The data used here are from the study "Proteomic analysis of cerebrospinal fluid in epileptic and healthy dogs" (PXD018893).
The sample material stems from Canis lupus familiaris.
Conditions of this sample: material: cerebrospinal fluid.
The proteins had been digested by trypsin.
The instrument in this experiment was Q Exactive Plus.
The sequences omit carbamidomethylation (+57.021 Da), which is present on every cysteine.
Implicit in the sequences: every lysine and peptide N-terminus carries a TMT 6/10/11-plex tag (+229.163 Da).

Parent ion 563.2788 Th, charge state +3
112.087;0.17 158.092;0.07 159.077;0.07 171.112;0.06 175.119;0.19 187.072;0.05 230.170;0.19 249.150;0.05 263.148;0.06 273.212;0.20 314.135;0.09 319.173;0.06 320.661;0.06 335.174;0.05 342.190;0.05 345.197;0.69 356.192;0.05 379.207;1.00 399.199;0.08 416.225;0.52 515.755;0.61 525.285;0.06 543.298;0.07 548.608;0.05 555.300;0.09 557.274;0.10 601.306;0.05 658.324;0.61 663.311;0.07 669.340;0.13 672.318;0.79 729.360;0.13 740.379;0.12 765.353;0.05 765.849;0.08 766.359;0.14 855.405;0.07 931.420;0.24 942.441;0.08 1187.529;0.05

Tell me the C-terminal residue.
R (arginine).

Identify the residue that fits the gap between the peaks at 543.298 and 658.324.
A gap of 115.026 fits aspartate (D), residue mass 115.027.

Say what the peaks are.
[(175.12, "y1 +R"), (319.17, "y3 +SG"), (416.23, "y4 +P"), (379.21, "y7 2+ +ANR"), (515.76, "y10 2+ +ASD"), (672.32, "y13 2+ +PTD"), (345.20, "b1 +D"), (543.30, "b3 +PT"), (658.32, "b4 +D"), (729.36, "b5 +A"), (931.42, "b7 +SD"), (158.09, "y1-NH3"), (399.20, "y4-NH3"), (555.30, "y5-NH3"), (669.34, "y6-NH3"), (335.17, "y6-NH3 2+"), (740.38, "y7-NH3"), (855.41, "y8-NH3"), (942.44, "y9-NH3"), (663.31, "y13-H2O 2+"), (525.29, "b3-H2O"), (557.27, "p-H2O 3+"), (159.08, "int AS"), (187.07, "int DA"), (314.14, "int PTD"), (342.19, "int ANR"), (112.09, "imm. R-NH3"), (230.17, "tag ion")]

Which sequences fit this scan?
{"DPTDASDANRPSGR": "99%"}